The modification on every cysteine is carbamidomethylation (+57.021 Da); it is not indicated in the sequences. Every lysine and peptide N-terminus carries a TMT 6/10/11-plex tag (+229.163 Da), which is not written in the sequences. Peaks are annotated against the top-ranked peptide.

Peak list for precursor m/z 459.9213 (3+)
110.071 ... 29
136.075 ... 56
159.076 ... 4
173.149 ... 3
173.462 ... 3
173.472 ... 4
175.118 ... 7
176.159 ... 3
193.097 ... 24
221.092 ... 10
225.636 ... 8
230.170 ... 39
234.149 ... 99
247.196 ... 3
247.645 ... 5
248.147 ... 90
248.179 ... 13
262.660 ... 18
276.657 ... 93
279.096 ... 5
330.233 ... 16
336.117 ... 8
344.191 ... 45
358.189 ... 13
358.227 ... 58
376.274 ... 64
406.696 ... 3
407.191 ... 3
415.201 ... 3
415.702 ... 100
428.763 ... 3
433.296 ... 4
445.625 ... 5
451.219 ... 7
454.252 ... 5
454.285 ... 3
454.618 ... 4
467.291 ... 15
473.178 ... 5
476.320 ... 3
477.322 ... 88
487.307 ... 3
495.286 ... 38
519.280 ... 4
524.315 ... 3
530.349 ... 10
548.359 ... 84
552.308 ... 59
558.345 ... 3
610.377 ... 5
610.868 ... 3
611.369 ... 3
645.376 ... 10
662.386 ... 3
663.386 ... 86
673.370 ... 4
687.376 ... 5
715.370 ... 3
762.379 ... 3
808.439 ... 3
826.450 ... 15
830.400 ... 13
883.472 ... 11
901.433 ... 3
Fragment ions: 110.071 imm. H | 136.075 imm. Y | 193.097 int(GY-28) | 221.092 int(GY) | 230.170 intact tag | 248.147 b2^2 | 276.657 b3^2 | 279.096 int(YD) | 330.233 a1 | 336.117 int(GYD) | 358.189 b4^2 | 358.227 b1 | 376.274 y1 | 406.696 b5-18^2 | 407.191 b5-17^2 | 415.702 b5^2 | 451.219 b6^2 | 467.291 a2 | 473.178 int(HGYD) | 477.322 y2 | 495.286 b2 | 524.315 a3 | 530.349 y3-18 | 548.359 y3 | 552.308 b3 | 645.376 y4-18 | 663.386 y4 | 687.376 a4 | 715.370 b4 | 808.439 y5-18 | 826.450 y5 | 830.400 b5 | 883.472 y6 | 901.433 b6
Sequence: QHGYDATK [0.99]
Theoretical neutral mass: 1376.7454 Da; Mass error: -2.4 ppm; Explained intensity: 80%; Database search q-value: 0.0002; Species: Chaetomium thermophilum

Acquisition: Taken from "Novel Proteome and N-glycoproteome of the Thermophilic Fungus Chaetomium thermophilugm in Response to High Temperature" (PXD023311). In terms of species, the sample is from Thermochaetoides thermophila. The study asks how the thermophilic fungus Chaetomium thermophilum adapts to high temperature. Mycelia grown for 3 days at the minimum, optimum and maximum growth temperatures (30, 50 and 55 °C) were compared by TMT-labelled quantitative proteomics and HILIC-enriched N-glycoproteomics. For digestion, trypsin was used. Instrument: Q Exactive Plus, HCD.